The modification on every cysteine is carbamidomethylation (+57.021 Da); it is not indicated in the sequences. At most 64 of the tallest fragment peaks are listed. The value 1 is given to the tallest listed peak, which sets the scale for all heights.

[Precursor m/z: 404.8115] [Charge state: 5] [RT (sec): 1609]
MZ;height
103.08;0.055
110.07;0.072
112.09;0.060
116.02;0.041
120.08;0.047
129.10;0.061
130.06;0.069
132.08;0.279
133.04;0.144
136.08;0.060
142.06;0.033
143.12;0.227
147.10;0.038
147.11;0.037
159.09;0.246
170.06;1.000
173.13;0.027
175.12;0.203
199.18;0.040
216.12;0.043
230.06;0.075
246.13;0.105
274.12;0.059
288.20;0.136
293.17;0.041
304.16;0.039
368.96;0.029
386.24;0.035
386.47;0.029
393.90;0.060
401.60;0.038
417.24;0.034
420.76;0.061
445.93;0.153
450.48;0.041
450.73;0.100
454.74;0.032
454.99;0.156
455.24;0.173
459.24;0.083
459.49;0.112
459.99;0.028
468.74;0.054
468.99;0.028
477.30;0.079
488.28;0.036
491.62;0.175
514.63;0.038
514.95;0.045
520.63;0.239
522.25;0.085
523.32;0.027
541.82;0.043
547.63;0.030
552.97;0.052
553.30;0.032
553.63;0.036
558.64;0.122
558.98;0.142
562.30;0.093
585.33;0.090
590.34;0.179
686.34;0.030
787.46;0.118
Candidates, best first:
#1 WCNSHRPELVRPALER (0.99)
Formula: C87H138N30O24S
Precursor mass error: -0.5 ppm
Share of listed intensity explained: 36%
From protein: Aldo-keto reductase family 1 member C1 (AKR1C1, Q04828)
Residues: 86-101
Species: Homo sapiens
Residues whose order the peaks leave open: W1-C2, V10-R11
Matched peaks: imm(W) 159.09, y13^3 520.63, y1 175.12, y10^2 590.34, y12^3 491.62, y11^3 445.93, imm(C(cam)) 133.04, y14^3 M+1 558.98, y14^3 558.64, y5 585.33, y8^2 477.30, imm(H) 110.07, y7^2 420.76, imm(R-NH3) 112.09, y10^3 393.90, y9^2 541.82, y5^2 293.17, y2 304.16, y4 488.28, y3 417.24

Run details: Taxon: Homo sapiens. The sample: run type: fraction series; strain: MHCC97H; material: cells; health: hepatocellular carcinoma; method: Q Exactive, data-dependent LC-MS/MS. Fragmentation = HCD.